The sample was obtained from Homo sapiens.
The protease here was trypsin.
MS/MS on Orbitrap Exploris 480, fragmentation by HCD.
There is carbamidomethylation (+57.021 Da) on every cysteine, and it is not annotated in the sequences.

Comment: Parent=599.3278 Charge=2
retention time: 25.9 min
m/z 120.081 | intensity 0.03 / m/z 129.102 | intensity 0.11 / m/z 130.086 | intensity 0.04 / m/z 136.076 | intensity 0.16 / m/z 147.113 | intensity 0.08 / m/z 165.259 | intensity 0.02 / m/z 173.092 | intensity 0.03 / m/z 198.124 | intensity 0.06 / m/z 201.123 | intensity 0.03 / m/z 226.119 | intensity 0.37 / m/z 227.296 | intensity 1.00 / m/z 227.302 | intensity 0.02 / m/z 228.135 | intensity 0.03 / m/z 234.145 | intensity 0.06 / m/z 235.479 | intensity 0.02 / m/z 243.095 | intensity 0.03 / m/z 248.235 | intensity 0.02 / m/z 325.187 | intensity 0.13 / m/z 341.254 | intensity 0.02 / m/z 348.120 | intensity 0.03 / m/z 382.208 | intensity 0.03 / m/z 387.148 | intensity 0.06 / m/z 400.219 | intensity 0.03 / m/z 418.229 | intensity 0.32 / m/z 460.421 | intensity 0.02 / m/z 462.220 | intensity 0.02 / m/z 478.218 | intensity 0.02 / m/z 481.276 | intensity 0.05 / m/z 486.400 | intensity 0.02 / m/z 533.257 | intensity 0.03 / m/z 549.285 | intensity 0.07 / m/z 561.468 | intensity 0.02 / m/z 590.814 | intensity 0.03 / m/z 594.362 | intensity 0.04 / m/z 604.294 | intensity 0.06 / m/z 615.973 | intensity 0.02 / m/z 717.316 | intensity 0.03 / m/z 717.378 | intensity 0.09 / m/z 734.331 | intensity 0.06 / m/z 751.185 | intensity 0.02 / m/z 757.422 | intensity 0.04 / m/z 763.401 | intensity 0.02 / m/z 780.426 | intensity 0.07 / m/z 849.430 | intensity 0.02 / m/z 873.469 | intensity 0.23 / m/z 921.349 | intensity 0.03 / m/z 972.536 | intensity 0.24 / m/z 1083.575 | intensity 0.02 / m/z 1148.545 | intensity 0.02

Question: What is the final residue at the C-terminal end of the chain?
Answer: Lysine [K].

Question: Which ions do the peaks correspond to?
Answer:
147.113,y1
234.145,y2
418.229,y4
533.257,y5
604.294,y6
717.378,y7
873.469,y9
972.536,y10
226.119,b2
325.187,b3
382.208,b4
481.276,b5
594.362,b6
780.426,b8
129.102,y1-H2O
130.086,y1-NH3
400.219,y4-H2O
1083.575,y11-NH3
763.401,b8-NH3
198.124,a2
590.814,p-NH3(2+)
228.135,internal-QV
387.148,internal-DPSS

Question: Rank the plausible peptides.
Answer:
1) PQVGVIADPSSK 0.99